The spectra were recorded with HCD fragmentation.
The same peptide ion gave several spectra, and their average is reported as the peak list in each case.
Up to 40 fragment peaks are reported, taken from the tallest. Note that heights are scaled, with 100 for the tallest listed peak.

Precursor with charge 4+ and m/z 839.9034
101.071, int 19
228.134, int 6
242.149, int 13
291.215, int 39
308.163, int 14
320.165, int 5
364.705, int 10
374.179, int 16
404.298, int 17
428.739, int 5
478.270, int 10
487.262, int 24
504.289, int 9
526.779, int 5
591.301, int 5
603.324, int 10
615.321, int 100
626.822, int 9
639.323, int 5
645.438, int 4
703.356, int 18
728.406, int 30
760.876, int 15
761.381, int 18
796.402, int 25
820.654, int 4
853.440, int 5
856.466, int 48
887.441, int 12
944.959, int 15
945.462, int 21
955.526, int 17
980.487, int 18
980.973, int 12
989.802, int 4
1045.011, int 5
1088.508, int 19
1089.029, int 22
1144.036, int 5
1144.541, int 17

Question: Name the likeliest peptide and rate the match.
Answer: (+144.10)-NDLQLQVQSEADS(+79.97)LADAEERC(+57.02)DQLIK(+144.10)
Confidence in the match: 0.95
Also possible: none close

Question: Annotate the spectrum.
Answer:
- imm. Q, 101.071
- internal QV, 228.134
- internal LQ, 242.149
- y1, 291.215
- b2, 374.179
- y2, 404.298
- b3, 487.262
- y8^2, 603.324
- b4, 615.321
- y4, 645.438
- y10^2, 703.356
- b5, 728.406
- y11^2, 760.876
- y11^2 M+1, 761.381
- y12^2, 796.402
- b6, 856.466
- y14-98^2, 887.441
- y15-98^2, 944.959
- y15-98^2 M+1, 945.462
- b7, 955.526
- y16-98^2, 980.487
- y16-98^2 M+1, 980.973
- y17-98^2, 1045.011
- y18-98^2, 1088.508

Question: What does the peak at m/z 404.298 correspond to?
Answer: m/z 404.298: y2, the last 2 residues (IK), charge 1+.

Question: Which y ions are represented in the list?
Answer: y1, y2, y4, y8, y10, y11 and y12.

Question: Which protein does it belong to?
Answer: Myosin-1 (Myh1, Q5SX40), residues 892 to 917.